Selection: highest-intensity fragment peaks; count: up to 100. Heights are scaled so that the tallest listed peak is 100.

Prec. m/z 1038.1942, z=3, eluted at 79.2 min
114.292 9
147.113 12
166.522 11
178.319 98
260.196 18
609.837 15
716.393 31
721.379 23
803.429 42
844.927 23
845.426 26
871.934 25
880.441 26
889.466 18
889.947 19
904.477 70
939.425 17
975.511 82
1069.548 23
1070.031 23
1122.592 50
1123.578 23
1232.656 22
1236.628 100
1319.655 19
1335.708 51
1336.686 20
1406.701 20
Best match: IGGVAWHPEATLSQSATAVNFATSGADNVIK [0.90]
Mods: none; Calculated monoisotopic mass: 3111.5625 Da; Mass error: -0.6 ppm; Share of listed intensity explained: 70%; Neutral mass: 3111.561 Da
Explained peaks:
mz,ion
147.113,y1
260.196,y2
716.393,y7
721.379,b7
803.429,y8
844.927,b17-H2O^2
845.426,b17-NH3^2
880.441,b18-H2O^2
904.477,y9
975.511,y10
1069.548,b21^2
1122.592,y11
1232.656,b12
1236.628,y12
1319.655,b13
1335.708,y13
1406.701,y14

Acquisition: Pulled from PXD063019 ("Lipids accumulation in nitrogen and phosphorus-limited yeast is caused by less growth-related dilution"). The study covers Yarrowia lipolytica and Rhodotorula toruloides. The sample: strain: IFO0880; material: cells; method: label-free data-dependent acquisition, Orbitrap Fusion Lumos. The protein sample was treated with trypsin for digestion. Ions fragmented via HCD.